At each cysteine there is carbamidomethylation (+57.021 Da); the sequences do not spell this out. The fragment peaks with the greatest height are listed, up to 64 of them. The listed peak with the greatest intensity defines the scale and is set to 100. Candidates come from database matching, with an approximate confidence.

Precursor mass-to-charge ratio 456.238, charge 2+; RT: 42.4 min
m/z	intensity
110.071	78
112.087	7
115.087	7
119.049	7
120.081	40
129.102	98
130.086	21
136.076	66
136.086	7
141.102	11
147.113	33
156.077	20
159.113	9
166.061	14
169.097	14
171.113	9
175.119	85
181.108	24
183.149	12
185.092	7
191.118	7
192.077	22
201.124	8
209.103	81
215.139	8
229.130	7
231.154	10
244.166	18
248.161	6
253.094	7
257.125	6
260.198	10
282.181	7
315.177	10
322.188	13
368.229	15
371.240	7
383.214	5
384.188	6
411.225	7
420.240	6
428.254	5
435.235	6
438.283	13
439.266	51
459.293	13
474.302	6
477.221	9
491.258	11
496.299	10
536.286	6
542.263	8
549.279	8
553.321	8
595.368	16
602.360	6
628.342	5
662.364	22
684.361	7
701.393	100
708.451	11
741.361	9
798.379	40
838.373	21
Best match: LGAQMYTK
Posterior probability: 99%
Mods: none
Elemental formula: C40H66N10O12S
Share of listed intensity explained: 24%
Bond coverage: 6 of 7
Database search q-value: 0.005
Neutral mass: 910.461 Da
Fragment matches: y1 at 147.11, y2 at 248.16, y3 at 411.23, y4 at 542.26, y6 at 741.36, y7 at 798.38, b2 at 171.11, y1-H2O at 129.10, y1-NH3 at 130.09, immonium Y at 136.08
Another precursor seems to contribute: TTIVIAHR, charge 2, m/z 455.78; its peaks: y1 at 175.12, y3 at 383.21, y4 at 496.30, y5 at 595.37, y6 at 708.45

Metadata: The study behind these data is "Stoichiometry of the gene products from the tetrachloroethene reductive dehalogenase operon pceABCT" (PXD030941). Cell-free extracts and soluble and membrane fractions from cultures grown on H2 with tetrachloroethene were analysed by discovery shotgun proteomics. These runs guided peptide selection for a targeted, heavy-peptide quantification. Proteins were subjected to digestion with trypsin. Instrument for these spectra: Orbitrap Exploris 480.